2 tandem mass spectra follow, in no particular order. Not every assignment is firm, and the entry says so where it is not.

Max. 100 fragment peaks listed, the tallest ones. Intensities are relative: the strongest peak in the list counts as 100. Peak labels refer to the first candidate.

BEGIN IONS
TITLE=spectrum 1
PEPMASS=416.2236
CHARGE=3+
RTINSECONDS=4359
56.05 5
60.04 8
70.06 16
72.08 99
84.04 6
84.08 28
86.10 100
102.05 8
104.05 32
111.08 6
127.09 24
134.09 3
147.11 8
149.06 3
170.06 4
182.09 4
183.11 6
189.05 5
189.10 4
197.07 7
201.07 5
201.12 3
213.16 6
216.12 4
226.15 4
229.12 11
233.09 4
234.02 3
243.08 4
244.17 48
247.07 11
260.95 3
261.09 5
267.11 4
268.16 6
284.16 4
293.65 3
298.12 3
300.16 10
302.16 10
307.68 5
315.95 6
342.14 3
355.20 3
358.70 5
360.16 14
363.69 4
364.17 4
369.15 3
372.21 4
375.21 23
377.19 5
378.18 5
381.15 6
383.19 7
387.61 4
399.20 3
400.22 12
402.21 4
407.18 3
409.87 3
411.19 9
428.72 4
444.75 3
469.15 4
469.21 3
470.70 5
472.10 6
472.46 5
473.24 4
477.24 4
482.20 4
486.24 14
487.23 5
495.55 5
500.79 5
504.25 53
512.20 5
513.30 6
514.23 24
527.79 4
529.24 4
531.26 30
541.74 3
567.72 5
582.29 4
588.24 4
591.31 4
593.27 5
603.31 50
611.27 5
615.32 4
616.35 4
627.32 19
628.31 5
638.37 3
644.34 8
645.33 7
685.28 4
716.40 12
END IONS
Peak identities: 147.11 is y_1 +K | 244.17 is y_2 +P | 375.21 is y_3 +M | 504.25 is y_4 +E | 603.31 is y_5 +V | 302.16 is y_5++ | 716.40 is y_6 +I | 358.70 is y_6++ | 500.79 is y_8++ +LK(+43.01) | 247.07 is b_2 +MD | 360.16 is b_3 +L | 531.26 is b_4 +K(+43.01) | 644.34 is b_5 +I | 372.21 is b_6++ +V | 226.15 is y_2-H2O | 486.24 is y_4-H2O | 293.65 is y_5-NH3++ | 342.14 is b_3-H2O | 514.23 is b_4-NH3 | 627.32 is b_5-NH3 | 363.69 is b_6-NH3++ | 616.35 is a_5 | 201.12 is internal DL-CO | 213.16 is internal IV | 229.12 is internal DL | 233.09 is internal EM-CO | 243.08 is internal EM-H2O | 261.09 is internal EM | 400.22 is internal DLK(+43.01) | 70.06 is imm P | 72.08 is imm V | 84.04 is imm E-H2O | 84.08 is imm K-NH3 | 86.10 is imm L/I | 102.05 is imm E | 104.05 is imm M
Match: MDLK(+43.01)IVEMPK
Reliability: 45%
Other candidates: MDLK(+43.01)LVEMPK 45%
The I/L forms fit the peaks equally well.

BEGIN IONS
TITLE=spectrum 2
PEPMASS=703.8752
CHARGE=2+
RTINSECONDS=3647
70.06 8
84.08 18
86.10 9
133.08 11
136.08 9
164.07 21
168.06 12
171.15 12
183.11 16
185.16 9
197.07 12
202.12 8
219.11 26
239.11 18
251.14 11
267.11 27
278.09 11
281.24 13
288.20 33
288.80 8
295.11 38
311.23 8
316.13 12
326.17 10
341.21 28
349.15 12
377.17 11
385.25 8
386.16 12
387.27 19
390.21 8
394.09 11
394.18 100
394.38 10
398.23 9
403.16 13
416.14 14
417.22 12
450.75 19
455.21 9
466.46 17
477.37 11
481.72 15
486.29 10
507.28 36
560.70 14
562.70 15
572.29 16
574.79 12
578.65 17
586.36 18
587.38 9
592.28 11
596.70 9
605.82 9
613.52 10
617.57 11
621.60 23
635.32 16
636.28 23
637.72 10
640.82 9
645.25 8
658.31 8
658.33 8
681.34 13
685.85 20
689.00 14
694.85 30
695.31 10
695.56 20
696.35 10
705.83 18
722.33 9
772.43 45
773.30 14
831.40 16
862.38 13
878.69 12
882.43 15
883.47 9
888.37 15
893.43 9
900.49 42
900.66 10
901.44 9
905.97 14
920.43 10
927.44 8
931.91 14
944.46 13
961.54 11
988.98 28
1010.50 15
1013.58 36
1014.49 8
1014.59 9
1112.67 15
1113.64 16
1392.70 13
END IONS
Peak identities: 288.20 is y_2 +IR | 387.27 is y_3 +V | 586.36 is y_6 +AGA | 772.43 is y_8 +GE | 900.49 is y_9 +Q | 450.75 is y_9++ | 1013.58 is y_10 +I | 507.28 is y_10++ | 295.11 is b_2 +YM | 394.18 is b_3 +V | 635.32 is b_5 +IQ | 883.47 is y_9-NH3 | 267.11 is a_2 | 341.21 is internal VIQ | 86.10 is imm L/I | 136.08 is imm Y
Match: YMVIQGEAGAVIR
Reliability: 75%

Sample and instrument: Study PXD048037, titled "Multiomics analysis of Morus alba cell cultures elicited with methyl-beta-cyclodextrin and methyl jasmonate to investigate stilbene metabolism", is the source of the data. The origin of the sample is Morus alba. Experimental condition: material: suspension culture cells; extract: total protein, phenol extraction, tryptic digest. The protease here was trypsin. The spectra come from 6550 iFunnel Q-TOF LC/MS, and fragmentation was by CID.